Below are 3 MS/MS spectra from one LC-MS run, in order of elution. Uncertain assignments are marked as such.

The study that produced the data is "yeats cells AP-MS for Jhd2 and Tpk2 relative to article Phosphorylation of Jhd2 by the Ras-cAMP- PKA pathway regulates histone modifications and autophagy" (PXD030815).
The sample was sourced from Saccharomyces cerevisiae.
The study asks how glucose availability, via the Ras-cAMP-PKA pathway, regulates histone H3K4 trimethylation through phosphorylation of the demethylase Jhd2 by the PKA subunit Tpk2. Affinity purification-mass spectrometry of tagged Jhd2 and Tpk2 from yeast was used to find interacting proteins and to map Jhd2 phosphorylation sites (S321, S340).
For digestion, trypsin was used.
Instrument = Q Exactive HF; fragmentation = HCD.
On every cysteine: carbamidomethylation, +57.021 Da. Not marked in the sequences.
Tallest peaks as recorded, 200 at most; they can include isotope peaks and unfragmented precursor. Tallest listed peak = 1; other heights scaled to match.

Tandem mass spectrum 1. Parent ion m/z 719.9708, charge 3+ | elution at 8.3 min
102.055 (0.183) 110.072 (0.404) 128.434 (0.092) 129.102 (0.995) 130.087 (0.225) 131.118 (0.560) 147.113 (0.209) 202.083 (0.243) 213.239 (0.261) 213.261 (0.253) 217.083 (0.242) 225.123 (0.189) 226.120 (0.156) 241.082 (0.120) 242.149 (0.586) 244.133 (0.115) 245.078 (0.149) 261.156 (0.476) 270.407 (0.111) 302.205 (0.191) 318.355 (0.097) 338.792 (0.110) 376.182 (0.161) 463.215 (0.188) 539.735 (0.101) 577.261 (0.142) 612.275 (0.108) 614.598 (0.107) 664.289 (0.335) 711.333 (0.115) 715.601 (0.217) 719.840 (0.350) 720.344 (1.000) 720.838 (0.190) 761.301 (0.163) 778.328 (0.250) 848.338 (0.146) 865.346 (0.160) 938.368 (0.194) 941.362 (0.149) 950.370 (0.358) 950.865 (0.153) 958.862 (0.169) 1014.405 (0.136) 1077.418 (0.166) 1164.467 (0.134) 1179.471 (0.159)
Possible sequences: not identified

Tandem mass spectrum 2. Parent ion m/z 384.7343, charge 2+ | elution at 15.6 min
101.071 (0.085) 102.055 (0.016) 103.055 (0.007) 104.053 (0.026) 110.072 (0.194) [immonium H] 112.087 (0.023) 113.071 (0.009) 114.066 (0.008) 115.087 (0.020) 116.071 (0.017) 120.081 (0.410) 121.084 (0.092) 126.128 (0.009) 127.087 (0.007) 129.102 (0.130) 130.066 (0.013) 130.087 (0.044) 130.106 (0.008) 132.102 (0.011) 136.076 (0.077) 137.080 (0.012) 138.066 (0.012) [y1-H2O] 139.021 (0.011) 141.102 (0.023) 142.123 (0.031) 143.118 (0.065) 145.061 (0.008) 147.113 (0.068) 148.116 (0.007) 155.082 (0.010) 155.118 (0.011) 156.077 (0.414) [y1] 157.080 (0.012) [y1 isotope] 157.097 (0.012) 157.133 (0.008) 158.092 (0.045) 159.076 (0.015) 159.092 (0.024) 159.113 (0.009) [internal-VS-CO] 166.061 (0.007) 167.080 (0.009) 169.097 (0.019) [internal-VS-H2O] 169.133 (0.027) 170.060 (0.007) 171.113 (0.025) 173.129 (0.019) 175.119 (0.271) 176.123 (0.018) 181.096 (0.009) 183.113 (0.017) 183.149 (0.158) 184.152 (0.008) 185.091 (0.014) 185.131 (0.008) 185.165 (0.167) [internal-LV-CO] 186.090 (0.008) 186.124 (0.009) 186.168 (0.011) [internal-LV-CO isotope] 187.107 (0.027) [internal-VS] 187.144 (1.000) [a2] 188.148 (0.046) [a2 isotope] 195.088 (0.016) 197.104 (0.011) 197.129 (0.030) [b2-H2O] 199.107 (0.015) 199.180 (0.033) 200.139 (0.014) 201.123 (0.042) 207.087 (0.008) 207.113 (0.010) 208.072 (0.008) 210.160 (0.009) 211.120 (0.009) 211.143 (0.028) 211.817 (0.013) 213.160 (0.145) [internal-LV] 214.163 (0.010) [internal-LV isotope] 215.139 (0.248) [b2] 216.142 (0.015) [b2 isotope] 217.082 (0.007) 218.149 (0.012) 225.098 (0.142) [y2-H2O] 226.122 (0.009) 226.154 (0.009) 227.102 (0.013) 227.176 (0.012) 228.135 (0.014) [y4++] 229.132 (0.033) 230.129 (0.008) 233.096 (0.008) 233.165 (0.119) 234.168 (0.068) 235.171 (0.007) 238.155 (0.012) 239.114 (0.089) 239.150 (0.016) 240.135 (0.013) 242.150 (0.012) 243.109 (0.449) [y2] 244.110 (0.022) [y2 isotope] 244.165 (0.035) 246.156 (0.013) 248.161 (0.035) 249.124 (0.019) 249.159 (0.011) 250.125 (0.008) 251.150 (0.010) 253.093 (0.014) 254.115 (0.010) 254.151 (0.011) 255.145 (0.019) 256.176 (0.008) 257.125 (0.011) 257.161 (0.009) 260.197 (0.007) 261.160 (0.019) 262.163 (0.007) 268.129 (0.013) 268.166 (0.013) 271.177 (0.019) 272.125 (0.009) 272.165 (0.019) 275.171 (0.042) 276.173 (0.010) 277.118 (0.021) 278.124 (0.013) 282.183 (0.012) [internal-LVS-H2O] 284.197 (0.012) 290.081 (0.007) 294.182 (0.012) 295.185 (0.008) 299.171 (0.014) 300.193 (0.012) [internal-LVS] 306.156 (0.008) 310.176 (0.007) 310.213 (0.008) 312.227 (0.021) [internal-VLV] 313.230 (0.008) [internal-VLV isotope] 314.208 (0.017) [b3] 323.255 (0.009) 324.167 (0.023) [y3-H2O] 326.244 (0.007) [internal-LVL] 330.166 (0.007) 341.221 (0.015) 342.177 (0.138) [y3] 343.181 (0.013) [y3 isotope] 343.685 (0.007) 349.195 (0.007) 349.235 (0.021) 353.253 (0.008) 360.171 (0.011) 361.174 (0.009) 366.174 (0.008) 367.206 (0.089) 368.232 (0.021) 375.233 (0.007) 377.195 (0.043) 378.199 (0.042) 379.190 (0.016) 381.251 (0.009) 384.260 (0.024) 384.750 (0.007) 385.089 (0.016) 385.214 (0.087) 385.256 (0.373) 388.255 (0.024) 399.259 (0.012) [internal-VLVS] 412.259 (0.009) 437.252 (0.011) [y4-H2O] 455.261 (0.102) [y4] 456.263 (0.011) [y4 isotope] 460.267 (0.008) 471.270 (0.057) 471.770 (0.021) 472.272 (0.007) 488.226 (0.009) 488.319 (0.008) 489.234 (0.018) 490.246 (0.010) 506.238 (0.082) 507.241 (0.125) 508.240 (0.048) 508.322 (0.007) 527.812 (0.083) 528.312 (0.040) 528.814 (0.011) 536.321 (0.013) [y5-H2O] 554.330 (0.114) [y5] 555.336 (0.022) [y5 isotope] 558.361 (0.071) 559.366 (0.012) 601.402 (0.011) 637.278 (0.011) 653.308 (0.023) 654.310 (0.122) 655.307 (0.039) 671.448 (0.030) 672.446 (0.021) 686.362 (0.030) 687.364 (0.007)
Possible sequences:
#1 TLVLVSH - 0.95

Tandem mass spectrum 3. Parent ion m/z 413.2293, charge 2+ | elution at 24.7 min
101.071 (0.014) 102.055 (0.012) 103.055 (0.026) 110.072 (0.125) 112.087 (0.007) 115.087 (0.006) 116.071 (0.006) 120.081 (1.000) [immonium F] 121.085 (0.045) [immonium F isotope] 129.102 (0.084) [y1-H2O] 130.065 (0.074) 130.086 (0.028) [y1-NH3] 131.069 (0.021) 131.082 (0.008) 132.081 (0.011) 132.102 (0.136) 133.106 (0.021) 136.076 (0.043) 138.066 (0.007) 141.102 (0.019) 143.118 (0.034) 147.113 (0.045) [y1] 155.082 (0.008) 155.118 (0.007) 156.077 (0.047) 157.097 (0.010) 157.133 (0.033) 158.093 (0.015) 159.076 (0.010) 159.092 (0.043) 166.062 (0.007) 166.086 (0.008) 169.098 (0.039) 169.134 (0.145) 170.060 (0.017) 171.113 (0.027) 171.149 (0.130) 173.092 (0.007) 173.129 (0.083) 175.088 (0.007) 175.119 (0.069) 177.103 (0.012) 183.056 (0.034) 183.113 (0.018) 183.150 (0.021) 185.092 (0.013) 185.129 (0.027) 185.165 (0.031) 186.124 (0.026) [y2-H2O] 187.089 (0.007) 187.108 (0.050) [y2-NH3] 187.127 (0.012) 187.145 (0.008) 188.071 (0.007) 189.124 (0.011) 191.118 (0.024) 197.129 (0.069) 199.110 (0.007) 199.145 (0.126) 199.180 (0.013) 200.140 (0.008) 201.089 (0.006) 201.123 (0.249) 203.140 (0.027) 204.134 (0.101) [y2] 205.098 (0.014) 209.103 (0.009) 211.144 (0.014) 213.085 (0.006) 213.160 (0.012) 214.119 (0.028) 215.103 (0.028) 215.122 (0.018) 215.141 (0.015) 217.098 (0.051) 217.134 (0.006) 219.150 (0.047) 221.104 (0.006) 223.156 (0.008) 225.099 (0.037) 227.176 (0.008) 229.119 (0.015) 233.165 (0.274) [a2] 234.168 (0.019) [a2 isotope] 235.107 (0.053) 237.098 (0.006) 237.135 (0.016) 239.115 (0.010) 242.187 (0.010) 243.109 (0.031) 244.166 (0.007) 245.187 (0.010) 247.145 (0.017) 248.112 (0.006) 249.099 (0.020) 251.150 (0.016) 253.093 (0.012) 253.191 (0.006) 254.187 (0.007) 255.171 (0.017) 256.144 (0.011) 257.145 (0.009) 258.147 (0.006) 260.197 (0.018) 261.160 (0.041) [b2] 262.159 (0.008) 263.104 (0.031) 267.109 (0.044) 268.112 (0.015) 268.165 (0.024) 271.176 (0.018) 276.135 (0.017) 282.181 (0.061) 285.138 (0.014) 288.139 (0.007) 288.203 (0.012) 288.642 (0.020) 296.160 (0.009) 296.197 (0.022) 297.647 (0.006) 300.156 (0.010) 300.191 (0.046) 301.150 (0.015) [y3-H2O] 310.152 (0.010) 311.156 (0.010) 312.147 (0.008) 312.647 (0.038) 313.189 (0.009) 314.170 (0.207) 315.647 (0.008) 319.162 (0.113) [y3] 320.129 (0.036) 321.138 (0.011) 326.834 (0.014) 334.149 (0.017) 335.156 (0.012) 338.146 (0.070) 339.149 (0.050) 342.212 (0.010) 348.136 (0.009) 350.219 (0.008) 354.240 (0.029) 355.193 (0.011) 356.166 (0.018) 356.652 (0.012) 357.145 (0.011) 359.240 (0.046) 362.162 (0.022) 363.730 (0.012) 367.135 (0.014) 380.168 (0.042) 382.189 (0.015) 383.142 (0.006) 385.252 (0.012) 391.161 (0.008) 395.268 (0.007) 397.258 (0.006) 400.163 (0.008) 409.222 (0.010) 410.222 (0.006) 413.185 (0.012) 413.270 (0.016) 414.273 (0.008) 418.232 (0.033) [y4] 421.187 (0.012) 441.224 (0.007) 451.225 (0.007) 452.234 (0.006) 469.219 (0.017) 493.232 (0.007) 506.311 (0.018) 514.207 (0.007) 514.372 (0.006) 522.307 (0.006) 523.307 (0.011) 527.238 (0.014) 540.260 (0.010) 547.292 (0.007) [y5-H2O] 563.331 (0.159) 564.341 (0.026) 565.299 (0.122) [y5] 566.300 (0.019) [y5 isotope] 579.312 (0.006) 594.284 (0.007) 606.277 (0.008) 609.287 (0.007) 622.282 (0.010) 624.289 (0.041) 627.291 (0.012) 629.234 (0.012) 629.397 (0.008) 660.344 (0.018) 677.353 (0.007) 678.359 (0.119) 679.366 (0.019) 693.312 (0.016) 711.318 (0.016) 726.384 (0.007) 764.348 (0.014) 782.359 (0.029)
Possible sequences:
#1 FIFVDGK - 0.80
#2 none of these - 0.20